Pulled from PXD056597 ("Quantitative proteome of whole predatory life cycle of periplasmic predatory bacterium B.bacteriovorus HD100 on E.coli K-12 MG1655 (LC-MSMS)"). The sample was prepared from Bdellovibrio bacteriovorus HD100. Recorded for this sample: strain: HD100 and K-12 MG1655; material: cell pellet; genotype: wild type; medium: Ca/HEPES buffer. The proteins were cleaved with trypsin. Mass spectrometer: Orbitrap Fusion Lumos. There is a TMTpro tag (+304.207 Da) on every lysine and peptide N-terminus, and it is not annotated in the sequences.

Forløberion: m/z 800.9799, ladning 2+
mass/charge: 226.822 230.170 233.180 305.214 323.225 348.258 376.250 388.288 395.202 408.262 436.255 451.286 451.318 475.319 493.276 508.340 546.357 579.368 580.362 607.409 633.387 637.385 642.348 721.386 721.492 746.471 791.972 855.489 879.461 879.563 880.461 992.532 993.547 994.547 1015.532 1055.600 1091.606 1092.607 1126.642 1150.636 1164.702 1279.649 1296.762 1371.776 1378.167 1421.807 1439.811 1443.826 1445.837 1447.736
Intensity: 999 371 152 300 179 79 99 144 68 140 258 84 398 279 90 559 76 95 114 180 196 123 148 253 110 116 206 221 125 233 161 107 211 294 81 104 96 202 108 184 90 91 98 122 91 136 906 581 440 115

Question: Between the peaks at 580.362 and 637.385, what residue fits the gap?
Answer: That is a gap of 57.023, so it matches glycine (G) (residue mass 57.021).

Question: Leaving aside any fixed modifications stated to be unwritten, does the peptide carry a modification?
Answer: No reportable modification.

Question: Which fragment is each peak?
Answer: {"y1": 451.318, "y2": 580.362, "y3": 637.385, "y5": 855.489, "y7": 1055.600, "y8": 1126.642, "b1": 376.250, "b2": 475.319, "b3": 546.357, "b4": 633.387, "b5": 746.471, "b9": 1150.636, "a1": 348.258, "parent-18^2": 791.972, "intact tag": 305.214}

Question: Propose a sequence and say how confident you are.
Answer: AVASIAFGEK
How sure: confident, 99%
Probably mixed in: MGLDGTLVGK (2+, m/z 799.97): b2 493.276, y2 508.340, y3 607.409, b4 721.386, b7 992.532, b8 1091.606